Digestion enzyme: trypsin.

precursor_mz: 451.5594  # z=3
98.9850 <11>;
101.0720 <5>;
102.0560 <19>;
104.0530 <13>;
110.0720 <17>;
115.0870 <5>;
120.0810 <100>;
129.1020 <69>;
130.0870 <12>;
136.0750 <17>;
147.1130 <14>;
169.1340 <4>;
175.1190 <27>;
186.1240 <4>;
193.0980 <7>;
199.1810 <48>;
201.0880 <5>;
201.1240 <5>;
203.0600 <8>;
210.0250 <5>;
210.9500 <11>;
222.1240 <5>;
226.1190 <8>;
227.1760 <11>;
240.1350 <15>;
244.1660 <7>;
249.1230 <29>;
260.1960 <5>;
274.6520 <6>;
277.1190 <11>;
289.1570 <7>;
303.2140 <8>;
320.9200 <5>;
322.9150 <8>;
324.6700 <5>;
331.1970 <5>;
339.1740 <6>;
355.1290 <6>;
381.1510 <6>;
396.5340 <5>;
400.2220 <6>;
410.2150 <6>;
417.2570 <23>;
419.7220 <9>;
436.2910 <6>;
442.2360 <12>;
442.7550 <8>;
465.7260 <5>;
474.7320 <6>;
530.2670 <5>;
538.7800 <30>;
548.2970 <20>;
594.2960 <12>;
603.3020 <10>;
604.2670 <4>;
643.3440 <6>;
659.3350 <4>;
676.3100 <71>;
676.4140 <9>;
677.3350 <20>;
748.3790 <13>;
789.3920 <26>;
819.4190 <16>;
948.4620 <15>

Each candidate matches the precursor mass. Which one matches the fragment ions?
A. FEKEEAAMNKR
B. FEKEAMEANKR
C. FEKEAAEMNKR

FEKEAAEMNKR, labeled C. b and y ion matches: 12 for A, 11 for B and 15 for C.

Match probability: 0.99
Ions assigned: Imm-F = 120.0810; y9++ = 538.7800; a2 = 249.1230; y1 = 175.1190; y3 = 417.2570; y4 = 548.2970; y5 = 677.3350; Imm-E = 102.0560; y7 = 819.4190; y8 = 948.4620; y6 = 748.3790; Imm-M = 104.0530; y10-H2O++ = 594.2960; b2 = 277.1190; y10++ = 603.3020; y2 = 303.2140; internal KEAA = 400.2220; y4++ = 274.6520; y8++ = 474.7320; y7++ = 410.2150; y5++ = 339.1740; y9-NH3++ = 530.2670; y8-H2O++ = 465.7260; internal EA = 201.0880; y5-H2O = 659.3350